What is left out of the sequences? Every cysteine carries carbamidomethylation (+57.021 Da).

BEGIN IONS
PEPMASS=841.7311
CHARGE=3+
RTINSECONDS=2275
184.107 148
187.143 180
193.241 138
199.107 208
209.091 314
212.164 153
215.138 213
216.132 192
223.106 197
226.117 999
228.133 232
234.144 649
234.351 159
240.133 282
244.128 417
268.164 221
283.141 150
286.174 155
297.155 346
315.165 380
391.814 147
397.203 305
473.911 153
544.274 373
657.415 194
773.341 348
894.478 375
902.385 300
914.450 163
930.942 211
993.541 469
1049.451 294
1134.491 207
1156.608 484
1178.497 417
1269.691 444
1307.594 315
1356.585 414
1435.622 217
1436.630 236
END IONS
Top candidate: DKATLAM[+15.9949]VELEKEFENDFYSK (prob. 99%)
Error: -6.8 ppm
Intensity explained: 55%
From protein: Aspartate kinase (Fjoh_1494, A5FJU6)
Position in protein: 352-372
Taxon: Flavobacterium johnsoniae
Residues whose order the peaks leave open: D1-K2, T4-L10, E11-K12, N16-D17, S20-K21
Annotated peaks: 234.144 is y2; 397.203 is y3; 199.107 is y3++; 544.274 is y4; 773.341 is y6; 902.385 is y7; 1049.451 is y8; 1178.497 is y9; 1435.622 is y11; 244.128 is b2; 315.165 is b3; 226.117 is b2-H2O; 297.155 is b3-H2O; 216.132 is a2; 187.143 is int. TL-CO; 215.138 is int. TL; 268.164 is int. ATL-H2O; 286.174 is int. ATL; 1436.630 is y11 iso1

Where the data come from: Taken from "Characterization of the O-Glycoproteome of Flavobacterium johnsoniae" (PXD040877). Species: Flavobacterium johnsoniae UW101. Conditions of this sample: strain: UW101; material: soluble fraction; extract: SDS-PAGE gel bands, trypsin digest. Cleaved with trypsin. These spectra were measured on Orbitrap Fusion Lumos.